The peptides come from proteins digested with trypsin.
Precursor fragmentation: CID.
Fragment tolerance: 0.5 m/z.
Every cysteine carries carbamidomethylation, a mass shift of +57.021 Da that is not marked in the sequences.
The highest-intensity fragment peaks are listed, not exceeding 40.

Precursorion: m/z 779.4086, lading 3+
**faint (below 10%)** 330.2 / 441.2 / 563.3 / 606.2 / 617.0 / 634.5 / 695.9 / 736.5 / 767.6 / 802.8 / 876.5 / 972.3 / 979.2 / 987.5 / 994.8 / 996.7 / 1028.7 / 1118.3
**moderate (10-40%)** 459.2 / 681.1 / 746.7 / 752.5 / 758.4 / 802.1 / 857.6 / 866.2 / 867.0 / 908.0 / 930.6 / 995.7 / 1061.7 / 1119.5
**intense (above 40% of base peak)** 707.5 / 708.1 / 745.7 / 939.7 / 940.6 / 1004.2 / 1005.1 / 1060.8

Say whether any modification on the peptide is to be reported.
Yes, the peptide is modified: oxidation on M5, a heavy SILAC label on K18 and a heavy SILAC label on K19.

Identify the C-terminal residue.
Lysine, symbol K.

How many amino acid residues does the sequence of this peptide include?
Peptide length = 19 residues.

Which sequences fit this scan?
TDLEM(ox)QIEQLNEELAYLK(+6)K(+6), probability 99%

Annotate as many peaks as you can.
330.2 b(3)
441.2 b(4)-H2O
459.2 b(4)
563.3 y(4)
606.2 b(5)
617.0 y(10)++
634.5 y(5)
681.1 y(11)++
707.5 y(17)+++
736.5 y(12)-H2O++
745.7 y(12)++
802.1 y(13)++
866.2 y(14)++
876.5 y(7)
930.6 y(15)-H2O++
939.7 y(15)++
987.5 y(8)-H2O
1004.2 y(16)++
1060.8 y(17)++
1118.3 y(18)++
1119.5 y(9)

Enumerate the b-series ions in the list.
b3, b4 and b5.